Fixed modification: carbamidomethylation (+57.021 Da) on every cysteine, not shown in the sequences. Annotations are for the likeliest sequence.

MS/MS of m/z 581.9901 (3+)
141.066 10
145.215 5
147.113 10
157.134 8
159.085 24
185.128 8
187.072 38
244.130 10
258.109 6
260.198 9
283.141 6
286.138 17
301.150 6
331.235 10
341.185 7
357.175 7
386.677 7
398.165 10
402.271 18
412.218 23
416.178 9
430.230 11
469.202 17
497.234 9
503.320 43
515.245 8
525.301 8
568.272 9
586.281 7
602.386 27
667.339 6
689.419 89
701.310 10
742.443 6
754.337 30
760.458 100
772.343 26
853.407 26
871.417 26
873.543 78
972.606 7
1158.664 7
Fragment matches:
- y1+ +K, 147.11
- y2+ +L, 260.20
- y3+ +A, 331.24
- y4+ +A, 402.27
- y5+ +T, 503.32
- y6+ +V, 602.39
- y7+ +S, 689.42
- y8+ +A, 760.46
- y9+ +L, 873.54
- y10+ +V, 972.61
- y12+ +DA, 1158.66
- b2+ +AD, 187.07
- b3+ +A, 258.11
- b5+ +GT, 416.18
- b7+ +AV, 586.28
- b8+ +D, 701.31
- b9+ +A, 772.34
- b10+ +V, 871.42
- y8-H2O+, 742.44
- b5-H2O+, 398.17
- b6-H2O+, 469.20
- b7-H2O+, 568.27
- b9-H2O+, 754.34
- b10-H2O+, 853.41
- int(LA-CO), 157.13
- int(LA), 185.13
- int(TAA), 244.13
- int(AVD), 286.14
- int(AGTA), 301.15
- int(AVDA), 357.18
Potential peptides:
#1 ADAGTAVDAVLASVTAALK, confident, 99%
Formula: C75H130N20O27; Theoretical neutral mass: 1742.9414 Da; Error: +4.0 ppm; Explained intensity: 85%; Backbone bonds with an ion: 15 of 18; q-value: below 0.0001; Protein match: DNA-binding protein HU (BruAb1_1111, Q57D32); Taxon: Brucella abortus; Precursor neutral mass: 1742.948 Da; Order not fixed by the main ion series: A1-D2, G4-T5, A6-V7

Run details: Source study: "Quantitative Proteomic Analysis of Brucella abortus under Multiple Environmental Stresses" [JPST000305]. The sample material stems from Brucella abortus. Sample conditions: strain: 104-M; material: cells. The peptides result from digestion with trypsin. Analysis was carried out on Q Exactive.